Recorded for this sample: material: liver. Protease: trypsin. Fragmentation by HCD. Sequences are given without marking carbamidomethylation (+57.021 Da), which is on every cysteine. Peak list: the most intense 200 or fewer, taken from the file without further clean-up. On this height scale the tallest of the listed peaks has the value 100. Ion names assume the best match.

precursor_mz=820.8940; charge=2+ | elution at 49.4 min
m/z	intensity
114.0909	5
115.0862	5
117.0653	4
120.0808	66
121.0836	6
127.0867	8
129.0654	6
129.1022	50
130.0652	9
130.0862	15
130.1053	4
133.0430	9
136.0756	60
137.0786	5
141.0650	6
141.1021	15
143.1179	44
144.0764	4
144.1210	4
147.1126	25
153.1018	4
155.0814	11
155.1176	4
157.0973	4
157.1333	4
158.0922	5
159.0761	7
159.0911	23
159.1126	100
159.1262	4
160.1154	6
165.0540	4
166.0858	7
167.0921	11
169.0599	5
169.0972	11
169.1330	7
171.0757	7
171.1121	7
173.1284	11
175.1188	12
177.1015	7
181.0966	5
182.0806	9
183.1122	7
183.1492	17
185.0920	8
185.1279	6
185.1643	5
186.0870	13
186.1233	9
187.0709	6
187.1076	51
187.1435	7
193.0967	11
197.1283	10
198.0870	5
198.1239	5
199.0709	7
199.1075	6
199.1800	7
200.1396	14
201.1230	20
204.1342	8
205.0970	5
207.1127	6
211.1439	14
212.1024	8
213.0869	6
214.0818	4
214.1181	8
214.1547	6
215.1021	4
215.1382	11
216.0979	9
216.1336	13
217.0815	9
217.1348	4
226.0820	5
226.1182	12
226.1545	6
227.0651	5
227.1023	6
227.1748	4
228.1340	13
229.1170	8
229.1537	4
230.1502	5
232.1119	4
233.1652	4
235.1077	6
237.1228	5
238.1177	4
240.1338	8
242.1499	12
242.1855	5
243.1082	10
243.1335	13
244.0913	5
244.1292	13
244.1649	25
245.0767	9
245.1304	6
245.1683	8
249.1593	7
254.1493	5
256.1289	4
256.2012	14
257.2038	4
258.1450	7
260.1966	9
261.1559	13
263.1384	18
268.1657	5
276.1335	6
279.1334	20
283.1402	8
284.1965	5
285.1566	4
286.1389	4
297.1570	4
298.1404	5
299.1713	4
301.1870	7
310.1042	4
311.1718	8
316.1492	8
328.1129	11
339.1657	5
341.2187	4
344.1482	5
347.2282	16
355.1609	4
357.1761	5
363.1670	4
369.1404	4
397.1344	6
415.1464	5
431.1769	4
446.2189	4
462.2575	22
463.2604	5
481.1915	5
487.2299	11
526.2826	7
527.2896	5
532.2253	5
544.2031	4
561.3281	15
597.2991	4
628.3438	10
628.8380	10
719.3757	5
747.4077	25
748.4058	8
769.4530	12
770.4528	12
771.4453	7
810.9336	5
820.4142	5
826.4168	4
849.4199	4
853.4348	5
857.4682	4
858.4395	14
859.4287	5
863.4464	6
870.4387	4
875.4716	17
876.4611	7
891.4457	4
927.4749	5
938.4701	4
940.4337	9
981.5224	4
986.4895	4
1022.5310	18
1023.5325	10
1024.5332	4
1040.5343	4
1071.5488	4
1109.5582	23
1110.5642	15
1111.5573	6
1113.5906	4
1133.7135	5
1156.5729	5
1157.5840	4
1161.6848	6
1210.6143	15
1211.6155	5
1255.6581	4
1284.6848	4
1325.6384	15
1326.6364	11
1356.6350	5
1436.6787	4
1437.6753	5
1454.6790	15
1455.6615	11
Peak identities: [(120.0808, "immonium F"), (121.0836, "immonium F isotope"), (129.1022, "y1-H2O"), (130.0862, "y1-NH3"), (130.1053, "y1-H2O isotope"), (147.1126, "y1"), (159.0911, "immonium W"), (159.1126, "a2"), (160.1154, "a2 isotope"), (169.0972, "b2-H2O"), (187.1076, "b2"), (242.1855, "y2-H2O"), (260.1966, "y2"), (298.1404, "b3-H2O"), (316.1492, "b3"), (344.1482, "internal VED"), (347.2282, "y3"), (363.1670, "internal SFQ"), (431.1769, "b4"), (462.2575, "y4"), (463.2604, "y4 isotope"), (532.2253, "b5"), (561.3281, "y5"), (597.2991, "y10-NH3^2"), (747.4077, "y6"), (748.4058, "y6 isotope"), (858.4395, "y7-NH3"), (875.4716, "y7"), (1022.5310, "y8"), (1023.5325, "y8 isotope"), (1024.5332, "y8 2nd isotope"), (1109.5582, "y9"), (1110.5642, "y9 isotope"), (1210.6143, "y10"), (1211.6155, "y10 isotope"), (1325.6384, "y11"), (1326.6364, "y11 isotope"), (1436.6787, "y12-H2O"), (1437.6753, "y12-NH3"), (1454.6790, "y12")]
Possible identities: {"SVEDTSFQWVDSLK": 0.99}
Intensity explained: 35% | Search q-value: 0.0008 | Observed mass: 1639.773 Da | Residues the ladder does not order: S1-V2